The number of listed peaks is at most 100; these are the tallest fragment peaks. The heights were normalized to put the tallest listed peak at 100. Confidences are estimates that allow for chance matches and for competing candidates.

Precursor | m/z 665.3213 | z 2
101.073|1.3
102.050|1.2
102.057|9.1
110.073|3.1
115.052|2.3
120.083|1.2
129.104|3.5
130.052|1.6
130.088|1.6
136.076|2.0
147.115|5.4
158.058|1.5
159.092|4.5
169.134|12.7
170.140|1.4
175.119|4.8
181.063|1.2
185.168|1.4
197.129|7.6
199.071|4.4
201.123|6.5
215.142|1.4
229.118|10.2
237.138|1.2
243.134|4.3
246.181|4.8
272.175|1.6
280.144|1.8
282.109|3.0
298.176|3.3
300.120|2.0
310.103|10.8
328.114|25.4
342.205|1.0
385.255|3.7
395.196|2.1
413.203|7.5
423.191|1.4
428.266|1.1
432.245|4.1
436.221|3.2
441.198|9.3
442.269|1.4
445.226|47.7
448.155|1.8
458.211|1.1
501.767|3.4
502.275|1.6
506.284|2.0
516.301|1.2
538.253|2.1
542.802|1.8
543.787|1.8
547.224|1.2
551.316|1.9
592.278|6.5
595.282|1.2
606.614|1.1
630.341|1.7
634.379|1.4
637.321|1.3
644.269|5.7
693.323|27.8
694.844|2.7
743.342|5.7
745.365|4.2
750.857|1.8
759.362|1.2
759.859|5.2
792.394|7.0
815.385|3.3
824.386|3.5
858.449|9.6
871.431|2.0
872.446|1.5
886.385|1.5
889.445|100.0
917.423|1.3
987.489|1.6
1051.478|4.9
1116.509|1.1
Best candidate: [Gln->pyro-Glu]-QSELPVTC[Carbamidomethyl]GEVK (prob. 99%)
Mods: cyclisation to pyroglutamate on the N-terminus and carbamidomethylation on C8
Molecular formula: C56H92N14O21S
Theoretical neutral mass: 1328.6282 Da
Precursor mass error: -0.1 ppm
Matched intensity: 72%
Protein match: Nuclear autoantigen Sp-100 (SP100, P23497)
Protein positions: 602-613
Organism: Homo sapiens
Observed mass: 1328.628 Da
Order not fixed by the main ion series: Q1-S2, G9-E10
Assignments: y1-NH3 = 130.088 | y1 = 147.115 | internal PV-CO = 169.134 | b2-H2O = 181.063 | internal PV = 197.129 | b2 = 199.071 | internal VT = 201.123 | internal EV = 229.118 | internal EL = 243.134 | y2 = 246.181 | internal PVT = 298.176 | a3 = 300.120 | b3-H2O = 310.103 | b3 = 328.114 | a4 = 413.203 | b4-H2O = 423.191 | y4 = 432.245 | y8-H2O²⁺ = 436.221 | b4 = 441.198 | y8²⁺ = 445.226 | y9²⁺ = 501.767 | b5 = 538.253 | y5 = 592.278 | b6 = 637.321 | internal PVTC[Carbamidomethyl]GE = 644.269 | y6 = 693.323 | y7 = 792.394 | y8-H2O = 871.431 | y8 = 889.445

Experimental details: The sample is from Homo sapiens. Experimental condition: strain: U2OS; treatment: hydroxyurea; time: 24 h; extract: His10-SUMO-2 conjugate purification (denaturing). Digested with trypsin. How were the ions fragmented? By HCD.